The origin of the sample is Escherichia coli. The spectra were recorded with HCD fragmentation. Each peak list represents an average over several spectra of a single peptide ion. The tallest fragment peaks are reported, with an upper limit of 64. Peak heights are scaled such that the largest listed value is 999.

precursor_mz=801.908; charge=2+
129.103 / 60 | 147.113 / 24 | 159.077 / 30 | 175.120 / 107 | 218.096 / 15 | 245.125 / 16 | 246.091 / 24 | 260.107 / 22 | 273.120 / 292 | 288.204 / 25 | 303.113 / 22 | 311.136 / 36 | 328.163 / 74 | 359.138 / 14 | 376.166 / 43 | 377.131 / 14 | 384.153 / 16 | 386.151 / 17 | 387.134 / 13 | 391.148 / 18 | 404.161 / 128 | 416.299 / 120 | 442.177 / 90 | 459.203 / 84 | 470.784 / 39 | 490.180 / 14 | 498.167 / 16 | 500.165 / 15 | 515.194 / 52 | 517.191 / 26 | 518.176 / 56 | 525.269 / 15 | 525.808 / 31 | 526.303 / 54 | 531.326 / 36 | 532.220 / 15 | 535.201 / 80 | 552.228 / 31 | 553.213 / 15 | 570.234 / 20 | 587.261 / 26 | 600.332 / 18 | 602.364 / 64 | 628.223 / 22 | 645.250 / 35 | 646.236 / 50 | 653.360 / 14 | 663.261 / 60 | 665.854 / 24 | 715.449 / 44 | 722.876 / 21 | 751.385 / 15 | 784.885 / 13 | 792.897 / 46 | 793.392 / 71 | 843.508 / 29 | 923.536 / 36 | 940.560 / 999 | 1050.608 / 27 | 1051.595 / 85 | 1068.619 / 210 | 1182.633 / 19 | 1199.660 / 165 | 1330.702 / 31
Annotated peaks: 175.12: y1 +R, 288.20: y2 +I, 416.30: y3 +K, 531.33: y4 +D, 602.36: y5 +A, 715.45: y6 +L, 843.51: y7 +Q, 940.56: y8 +P, 470.78: y8^2+, 1068.62: y9 +Q, 1199.66: y10 +M, 600.33: y10^2+, 1330.70: y11 +M, 665.85: y11^2+, 722.88: y12^2+ +N, 751.39: y13^2+ +G, 159.08: b2 +TG, 273.12: b3 +N, 404.16: b4 +M, 535.20: b5 +M, 663.26: b6 +Q, 923.54: y8-17, 1050.61: y9-18, 1051.60: y9-17, 525.81: y9-18^2+, 526.30: y9-17^2+, 1182.63: y10-17, 386.15: b4-18, 387.13: b4-17, 517.19: b5-18, 518.18: b5-17, 645.25: b6-18, 646.24: b6-17, 245.13: a3, 376.17: a4, 793.39: precursor-17^2+, 218.10: int(NM-28), 246.09: int(NM), 260.11: int(MQ), 303.11: int(GNM), 377.13: int(NMM), 391.15: int(MMQ), 525.27: int(PQLAD), 653.36: int(PQLADK)
Top hit: TGNMMQPQLADKIR [99%]
PTMs: none
Calculated monoisotopic mass: 1601.8018 Da
Source protein: Valine--tRNA ligase (valS, P07118)
Position in protein: 582-595
Organism: Escherichia coli